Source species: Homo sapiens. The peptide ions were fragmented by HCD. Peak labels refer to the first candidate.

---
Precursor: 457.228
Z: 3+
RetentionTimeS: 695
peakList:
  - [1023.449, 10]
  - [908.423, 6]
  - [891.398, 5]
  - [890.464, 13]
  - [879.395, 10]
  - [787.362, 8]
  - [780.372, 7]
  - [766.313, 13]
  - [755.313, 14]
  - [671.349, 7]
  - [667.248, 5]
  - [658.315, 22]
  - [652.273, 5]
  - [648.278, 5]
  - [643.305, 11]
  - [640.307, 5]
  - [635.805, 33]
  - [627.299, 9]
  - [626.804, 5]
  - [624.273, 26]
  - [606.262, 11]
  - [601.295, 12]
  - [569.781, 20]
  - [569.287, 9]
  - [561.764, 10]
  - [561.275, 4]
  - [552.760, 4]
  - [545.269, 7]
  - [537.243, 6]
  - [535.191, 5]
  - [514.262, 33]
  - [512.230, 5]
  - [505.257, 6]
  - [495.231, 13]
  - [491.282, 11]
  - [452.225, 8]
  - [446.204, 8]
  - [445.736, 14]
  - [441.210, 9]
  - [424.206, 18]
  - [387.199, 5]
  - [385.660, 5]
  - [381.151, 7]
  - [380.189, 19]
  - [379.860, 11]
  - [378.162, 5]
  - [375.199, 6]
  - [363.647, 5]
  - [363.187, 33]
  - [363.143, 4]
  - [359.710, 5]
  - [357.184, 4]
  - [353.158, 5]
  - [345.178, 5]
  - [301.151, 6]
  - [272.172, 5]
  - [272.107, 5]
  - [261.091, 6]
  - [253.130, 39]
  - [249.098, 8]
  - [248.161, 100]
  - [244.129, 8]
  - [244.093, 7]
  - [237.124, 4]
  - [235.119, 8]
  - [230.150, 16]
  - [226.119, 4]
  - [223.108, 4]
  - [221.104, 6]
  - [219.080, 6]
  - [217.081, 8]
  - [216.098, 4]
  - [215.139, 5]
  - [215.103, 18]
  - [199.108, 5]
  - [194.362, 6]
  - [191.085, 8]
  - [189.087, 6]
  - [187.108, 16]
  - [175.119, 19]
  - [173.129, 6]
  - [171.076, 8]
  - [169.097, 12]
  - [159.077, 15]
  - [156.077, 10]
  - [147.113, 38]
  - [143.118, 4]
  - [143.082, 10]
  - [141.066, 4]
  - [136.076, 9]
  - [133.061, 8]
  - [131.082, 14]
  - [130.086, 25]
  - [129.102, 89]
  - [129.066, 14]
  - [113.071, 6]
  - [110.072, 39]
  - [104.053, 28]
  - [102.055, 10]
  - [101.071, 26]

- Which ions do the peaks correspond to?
  imm(Q) 101.071, imm(H) 110.072, y1-18 129.102, y1-17 130.086, y1 147.113, a2 187.108, b2 215.103, y2-18 230.150, y2 248.161, y3-18 345.178, y6(2+) 359.710, y3 363.187, int(DQH) 381.151, y11(3+) 424.206, y8(2+) 445.736, y4 491.282, y9-18(2+) 505.257, y9(2+) 514.262, b5 537.243, b10-18(2+) 552.760, b10(2+) 561.764, y10-18(2+) 569.287, y10-17(2+) 569.781, a6 624.273, y11-18(2+) 626.804, y11(2+) 635.805, b6 652.273, b7 766.313, b8 879.395, y8 890.464

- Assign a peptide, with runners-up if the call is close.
  VDQHGDNLKN[Deamidated]TK
Match probability: 0.99